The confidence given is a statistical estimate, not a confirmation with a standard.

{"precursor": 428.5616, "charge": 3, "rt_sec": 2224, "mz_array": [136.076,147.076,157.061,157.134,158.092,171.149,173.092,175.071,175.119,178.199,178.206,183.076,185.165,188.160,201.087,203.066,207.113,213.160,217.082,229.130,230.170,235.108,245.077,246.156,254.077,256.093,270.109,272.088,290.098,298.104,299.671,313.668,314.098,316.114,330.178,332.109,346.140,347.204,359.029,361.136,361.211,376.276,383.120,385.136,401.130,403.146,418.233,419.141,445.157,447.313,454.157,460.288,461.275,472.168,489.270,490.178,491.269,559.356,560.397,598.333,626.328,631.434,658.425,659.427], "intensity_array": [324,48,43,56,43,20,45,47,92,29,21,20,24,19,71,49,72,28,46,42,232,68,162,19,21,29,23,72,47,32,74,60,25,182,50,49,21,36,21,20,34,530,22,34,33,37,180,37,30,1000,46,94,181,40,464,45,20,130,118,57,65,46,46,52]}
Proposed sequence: SSDEAYAIAK(tmt)
Probability: 99%
Next best: -
Mods: a TMT 6/10/11-plex tag on K10
Calculated mass: 1282.6608 Da
Error: +1.7 ppm
Source protein: Succinate--CoA ligase [ADP-forming] subunit beta, mitochondrial (Sucla2, Q9Z2I9)
Position in protein: 79-88
Taxon: Mus musculus
Neutral mass: 1282.663 Da
Order not shown by the fragments: none
Peak identities:
447.313  y2+
376.276  y1+
136.076  immonium Y
230.170  tag ion
316.114  int. DEA
245.077  int. DE
560.397  y3+
272.088  b3-H2O+
207.113  int. AY-CO
201.087  int. EA
235.108  int. AY
332.109  int. SDE
203.066  int. SD
147.076  a2+
290.098  b3+
175.071  b2+
631.434  y4+
217.082  int. DE-CO
490.178  b5+
173.092  int. EA-CO
157.061  b2-H2O+
472.168  b5-H2O+
403.146  int. SDEA
419.141  b4+
401.130  b4-H2O+
298.104  int. DEA-H2O
314.098  int. SDE-H2O
183.076  int. EA-H2O

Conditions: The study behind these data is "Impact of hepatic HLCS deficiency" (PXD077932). Species: Mus musculus. Sample conditions: run type: fraction series; material: liver; genotype: Hlcs floxed; time: 24 h fasted; tmt mix: eGFP-injected control and iCre-injected Hlcs liver knockout; fraction: 7. The peptides result from digestion with trypsin. The instrument was Orbitrap Fusion Lumos, and the fragmentation method was HCD.